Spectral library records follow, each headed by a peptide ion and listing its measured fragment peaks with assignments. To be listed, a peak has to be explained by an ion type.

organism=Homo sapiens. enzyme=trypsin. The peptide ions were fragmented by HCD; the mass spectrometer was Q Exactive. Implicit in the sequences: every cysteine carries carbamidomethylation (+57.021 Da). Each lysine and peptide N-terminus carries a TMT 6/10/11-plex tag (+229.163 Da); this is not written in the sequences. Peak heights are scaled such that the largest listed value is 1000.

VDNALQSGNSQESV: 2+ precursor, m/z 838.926
172.07  29 [int(GN)]
184.07  31 [int(NS-H2O)]
187.11  31 [y2-H2O]
198.09  76 [int(QS-H2O)]
202.08  104 [int(NS)]
216.10  148 [int(QS)]
230.17  255 [tag ion]
241.09  29 [int(SGN-H2O)]
258.11  80 [int(QE)]
259.10  141 [int(SGN)]
301.11  31 [int(DNA)]
301.24  92 [a1]
327.13  111 [int(SQE-H2O)]
329.24  143 [b1]
345.14  27 [int(SQE)]
346.14  132 [int(SGNS)]
444.27  281 [b2]
558.31  371 [b3]
601.35  239 [a4]
629.35  989 [b4]
714.44  178 [a5]
742.43  1000 [b5]
842.49  128 [a6]
870.49  777 [b6]
939.51  33 [b7-H2O]
957.52  220 [b7]
997.52  39 [b8-NH3]
1014.54  139 [b8]
1100.59  32 [a9]
1128.58  172 [b9]
1197.61  38 [b10-H2O]
1215.62  100 [b10]
P(correct): 90%

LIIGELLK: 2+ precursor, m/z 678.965
171.11  47 [int(IG)]
187.07  18 [int(GE)]
199.18  27 [int(II-CO)]
227.18  17 [int(II)]
230.17  1000 [tag ion]
243.13  14 [int(EL)]
300.16  58 [int(IGE)]
315.26  293 [a1]
343.25  677 [b1]
376.28  394 [y1]
413.24  15 [int(IIGE)]
428.34  89 [a2]
456.34  506 [b2]
489.36  181 [y2]
541.43  19 [a3]
569.42  215 [b3]
602.44  184 [y3]
626.45  72 [b4]
727.49  70 [a5]
731.49  76 [y4]
755.49  218 [b5]
788.51  284 [y5]
840.57  21 [a6]
868.57  185 [b6]
901.59  239 [y6]
981.65  95 [b7]
1014.68  122 [y7]
P(correct): 99%

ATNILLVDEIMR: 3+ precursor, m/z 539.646
158.09  24 [y1-NH3]
175.12  231 [y1]
185.16  50 [int(LV-CO)]
213.16  26 [int(LV)]
215.10  83 [int(VD)]
217.08  19 [int(DE-CO)]
230.17  234 [tag ion]
245.08  106 [int(DE)]
273.21  19 [a1]
289.13  146 [y2-NH3]
301.21  75 [b1]
306.16  65 [y2]
344.14  61 [int(VDE)]
358.16  48 [int(DEI)]
402.26  132 [b2]
419.24  142 [y3]
457.23  54 [int(LVDE)]
488.30  120 [a3]
498.29  57 [b3-H2O]
516.30  1000 [b3]
530.28  26 [y4-H2O]
548.29  219 [y4]
601.39  279 [a4]
629.38  682 [b4]
663.31  239 [y5]
742.47  230 [b5]
762.38  241 [y6]
875.47  253 [y7]
988.55  30 [y8]
P(correct): 99%

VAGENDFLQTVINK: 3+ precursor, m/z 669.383
120.08  474 [F immonium]
173.13  47 [int(TV-CO)]
201.12  30 [int(TV)]
212.10  122 [int(QT-H2O)]
230.08  39 [int(ND)]
230.11  30 [int(QT)]
230.17  441 [tag ion]
242.15  42 [int(LQ)]
301.24  56 [a1]
329.24  137 [b1]
376.28  291 [y1]
400.28  153 [b2]
457.30  82 [b3]
473.29  61 [y2-NH3]
490.32  462 [y2]
558.35  29 [a4]
586.34  158 [b4]
603.40  555 [y3]
700.38  90 [b5]
702.47  126 [y4]
798.39  21 [b6-NH3]
803.52  114 [y5]
815.41  1000 [b6]
914.56  31 [y6-NH3]
931.58  44 [y6]
934.48  96 [a7]
962.48  445 [b7]
1047.57  28 [a8]
1075.56  163 [b8]
1203.62  25 [b9]
1286.66  28 [b10-H2O]
P(correct): 99%